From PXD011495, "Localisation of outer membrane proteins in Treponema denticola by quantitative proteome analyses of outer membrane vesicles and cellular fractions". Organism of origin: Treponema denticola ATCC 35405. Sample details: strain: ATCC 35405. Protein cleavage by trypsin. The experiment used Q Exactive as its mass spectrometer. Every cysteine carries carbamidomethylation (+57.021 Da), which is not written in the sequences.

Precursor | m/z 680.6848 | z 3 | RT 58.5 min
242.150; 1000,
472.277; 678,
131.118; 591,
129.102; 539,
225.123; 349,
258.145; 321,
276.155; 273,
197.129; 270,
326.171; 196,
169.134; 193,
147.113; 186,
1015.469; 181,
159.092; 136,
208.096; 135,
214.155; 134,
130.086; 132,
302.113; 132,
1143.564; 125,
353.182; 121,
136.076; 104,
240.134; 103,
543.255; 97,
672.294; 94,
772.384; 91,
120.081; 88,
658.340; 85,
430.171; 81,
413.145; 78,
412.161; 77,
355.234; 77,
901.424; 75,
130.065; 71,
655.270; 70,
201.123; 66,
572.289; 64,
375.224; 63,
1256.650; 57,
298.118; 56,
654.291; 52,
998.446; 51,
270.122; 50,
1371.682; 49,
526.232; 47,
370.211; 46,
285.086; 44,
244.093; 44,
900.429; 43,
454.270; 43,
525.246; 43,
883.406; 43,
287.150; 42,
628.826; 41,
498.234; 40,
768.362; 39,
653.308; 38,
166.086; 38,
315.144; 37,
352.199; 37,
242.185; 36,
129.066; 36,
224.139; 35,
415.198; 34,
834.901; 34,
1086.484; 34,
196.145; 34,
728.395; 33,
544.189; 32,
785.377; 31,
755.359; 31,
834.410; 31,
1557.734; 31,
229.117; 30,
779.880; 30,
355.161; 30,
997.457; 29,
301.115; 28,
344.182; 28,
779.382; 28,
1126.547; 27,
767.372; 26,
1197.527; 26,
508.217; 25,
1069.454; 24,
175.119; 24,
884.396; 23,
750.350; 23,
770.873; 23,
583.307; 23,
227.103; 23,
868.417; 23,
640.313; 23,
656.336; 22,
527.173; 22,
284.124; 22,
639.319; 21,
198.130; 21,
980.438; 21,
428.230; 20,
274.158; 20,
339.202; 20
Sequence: IQLQWDIKNENGEPVEK (99%)
Modified residues: none
Chemical formula: C90H142N24O30
Theoretical neutral mass: 2039.0324 Da
Error: +0.1 ppm
Explained intensity: 71%
Protein: DUF2271 domain-containing protein (TDE_0525, Q73QB8)
Ions assigned: b2 242.150, y4 472.277, y1-H2O 129.102, b2-NH3 225.123, y2-H2O 258.145, y2 276.155, int PV 197.129, int EPV 326.171, int PV-CO 169.134, y1 147.113, y9 1015.469, imm(W) 159.092, a2 214.155, y1-NH3 130.086, int WD 302.113, y10 1143.564, int LQWD 543.255, y7 772.384, y6 658.340, int QWD 430.171, b3 355.234, y8 901.424, int DI-CO 201.123, y10++ 572.289, y3 375.224, y11 1256.650, y9-NH3 998.446, y12 1371.682, int QLQ 370.211, int NE 244.093, y4-H2O 454.270, int QW-CO 287.150, y11++ 628.826, int QW 315.144, int IK 242.185, b2-H2O 224.139, int WDI 415.198, y14-NH3++ 834.901, y7-NH3 755.359, y14-H2O++ 834.410, int DI 229.117, y13++ iso1 779.880, y9-H2O 997.457, int ENG 301.115, y13++ 779.382, y10-NH3 1126.547, b6-NH3 767.372, y8-NH3 884.396, y13-NH3++ 770.873, y5-H2O 583.307, int EP 227.103, int GEP 284.124, int PV iso1 198.130, int LQW 428.230